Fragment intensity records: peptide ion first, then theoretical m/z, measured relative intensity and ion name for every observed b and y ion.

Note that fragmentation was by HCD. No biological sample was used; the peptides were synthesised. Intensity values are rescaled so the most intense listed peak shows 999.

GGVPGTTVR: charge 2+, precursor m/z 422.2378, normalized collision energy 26
115.050	3 "b2",
175.119	18 "y1",
214.119	45 "b3",
274.187	3 "y2",
311.171	5 "b4",
315.682	999 "y6 2+",
365.216	12 "y7 2+",
368.193	1 "b5",
375.235	13 "y3",
476.283	37 "y4",
533.304	112 "y5",
630.357	477 "y6",
729.425	1 "y7"

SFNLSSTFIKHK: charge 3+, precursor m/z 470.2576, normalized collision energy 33
147.113	361 "y1",
235.108	575 "b2",
284.172	580 "y2",
336.713	41 "y5 2+",
349.151	182 "b3",
387.237	90 "y6 2+",
412.267	329 "y3",
430.753	185 "y7 2+",
462.235	45 "b4",
474.269	568 "y8 2+",
525.351	253 "y4",
530.811	399 "y9 2+",
587.833	500 "y10 2+",
661.367	44 "y11 2+",
672.419	427 "y5",
773.467	246 "y6",
860.499	440 "y7",
947.531	999 "y8",
1060.615	37 "y9"

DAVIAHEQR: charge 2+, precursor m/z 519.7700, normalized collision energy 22
175.119	59 "y1",
187.071	204 "b2",
285.143	44 "y4 2+",
286.140	751 "b3",
303.178	112 "y2",
320.662	95 "y5 2+",
377.204	536 "y6 2+",
399.224	248 "b4",
426.738	428 "y7 2+",
432.220	170 "y3",
462.257	237 "y8 2+",
470.261	177 "b5",
569.279	575 "y4",
607.320	61 "b6",
640.316	999 "y5",
736.362	95 "b7",
753.400	603 "y6",
852.469	53 "y7",
864.421	26 "b8"

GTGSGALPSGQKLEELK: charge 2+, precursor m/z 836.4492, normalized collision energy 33
147.113	64 "y1",
159.076	22 "b2",
216.098	30 "b3",
260.197	70 "y2",
303.130	19 "b4",
360.151	12 "b5",
389.239	19 "y3",
431.188	53 "b6",
518.282	35 "y4",
544.273	54 "b7",
564.817	141 "y10 2+",
621.359	68 "y11 2+",
631.366	52 "y5",
641.325	12 "b8",
685.388	28 "y13 2+",
728.357	4 "b9",
728.904	18 "y14 2+",
757.415	42 "y15 2+",
759.461	47 "y6",
763.396	4 "b16 2+",
887.520	6 "y7",
944.541	63 "y8",
1031.573	70 "y9",
1041.532	11 "b12",
1128.626	999 "y10",
1154.616	5 "b13",
1241.710	108 "y11",
1283.659	13 "b14",
1312.747	24 "y12",
1369.769	28 "y13",
1412.702	21 "b15",
1525.786	4 "b16"

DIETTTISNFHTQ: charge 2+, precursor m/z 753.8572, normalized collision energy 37
147.076	51 "y1",
229.118	999 "b2",
248.124	221 "y2",
358.161	345 "b3",
367.167	815 "y6 2+",
385.183	746 "y3",
459.209	173 "b4",
532.251	171 "y4",
646.294	147 "y5",
733.326	519 "y6",
774.388	23 "b7",
846.410	169 "y7",
947.458	158 "y8",
1048.506	95 "y9",
1149.553	70 "y10",
1278.596	18 "y11"

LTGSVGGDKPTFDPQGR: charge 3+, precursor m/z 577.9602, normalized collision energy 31
175.119	270 "y1",
215.139	331 "b2",
359.193	54 "b4",
457.252	999 "y4",
458.261	426 "b5",
523.275	91 "y9 2+",
572.279	123 "y5",
637.810	135 "y12 2+",
638.314	464 "b13 2+",
687.331	112 "b8",
687.344	112 "y13 2+",
719.347	65 "y6",
750.870	85 "b15 2+",
759.371	117 "y15 2+",
820.395	74 "y7",
917.448	382 "y8"

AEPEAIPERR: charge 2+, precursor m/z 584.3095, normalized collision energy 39
175.119	450 "y1",
201.087	123 "b2",
298.140	609 "b3",
331.220	176 "y2",
335.703	32 "y5 2+",
371.222	189 "y6 2+",
427.182	23 "b4",
435.743	39 "y7 2+",
460.263	5 "y3",
484.270	999 "y8 2+",
498.219	45 "b5",
548.791	43 "y9 2+",
557.315	335 "y4",
611.304	12 "b6",
670.399	46 "y5",
741.437	98 "y6",
870.479	50 "y7",
967.532	89 "y8",
993.500	5 "b9"

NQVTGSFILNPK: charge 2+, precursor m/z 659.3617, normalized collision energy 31
147.113	31 "y1",
243.109	999 "b2",
244.166	254 "y2",
342.177	344 "b3",
358.208	228 "y3",
443.225	36 "b4",
471.293	138 "y4",
488.777	5 "y9 2+",
500.246	4 "b5",
584.377	69 "y5",
731.445	85 "y6",
818.477	72 "y7",
847.431	7 "b8",
875.499	276 "y8",
960.515	7 "b9",
976.546	627 "y9",
1075.615	395 "y10"